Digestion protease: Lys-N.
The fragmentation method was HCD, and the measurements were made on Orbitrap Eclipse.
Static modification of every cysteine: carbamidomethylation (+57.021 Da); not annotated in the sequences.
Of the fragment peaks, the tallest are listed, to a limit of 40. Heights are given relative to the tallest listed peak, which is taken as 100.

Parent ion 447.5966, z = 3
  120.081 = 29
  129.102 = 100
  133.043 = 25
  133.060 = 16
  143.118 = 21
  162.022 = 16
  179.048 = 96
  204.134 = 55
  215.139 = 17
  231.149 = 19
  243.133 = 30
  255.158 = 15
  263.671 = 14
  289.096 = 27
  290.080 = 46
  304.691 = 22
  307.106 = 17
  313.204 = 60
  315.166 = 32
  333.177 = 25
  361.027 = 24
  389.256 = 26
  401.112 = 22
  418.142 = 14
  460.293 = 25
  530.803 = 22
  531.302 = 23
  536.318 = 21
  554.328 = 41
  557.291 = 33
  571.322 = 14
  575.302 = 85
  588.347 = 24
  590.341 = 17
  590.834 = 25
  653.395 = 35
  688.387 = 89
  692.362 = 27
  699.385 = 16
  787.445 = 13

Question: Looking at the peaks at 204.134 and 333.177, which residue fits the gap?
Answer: Gap 129.043: glutamate (E), residue mass 129.043.

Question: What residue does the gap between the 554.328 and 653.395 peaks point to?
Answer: The step is 99.067; valine (V) has residue mass 99.068 and matches it.

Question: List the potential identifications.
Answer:
* KKEPAVLELEGK: 99%

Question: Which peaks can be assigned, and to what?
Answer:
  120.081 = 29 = none
  129.102 = 100 = b2++
  133.043 = 25 = none
  133.060 = 16 = none
  143.118 = 21 = none
  162.022 = 16 = none
  179.048 = 96 = none
  204.134 = 55 = y2
  215.139 = 17 = internal LE-CO
  231.149 = 19 = none
  243.133 = 30 = internal LE
  255.158 = 15 = none
  263.671 = 14 = none
  289.096 = 27 = none
  290.080 = 46 = none
  304.691 = 22 = none
  307.106 = 17 = none
  313.204 = 60 = none
  315.166 = 32 = y3-H2O
  333.177 = 25 = y3
  361.027 = 24 = none
  389.256 = 26 = none
  401.112 = 22 = none
  418.142 = 14 = none
  460.293 = 25 = none
  530.803 = 22 = none
  531.302 = 23 = none
  536.318 = 21 = b5-H2O
  554.328 = 41 = b5
  557.291 = 33 = y5-H2O
  571.322 = 14 = none
  575.302 = 85 = y5
  588.347 = 24 = none
  590.341 = 17 = none
  590.834 = 25 = none
  653.395 = 35 = b6
  688.387 = 89 = y6
  692.362 = 27 = none
  699.385 = 16 = none
  787.445 = 13 = none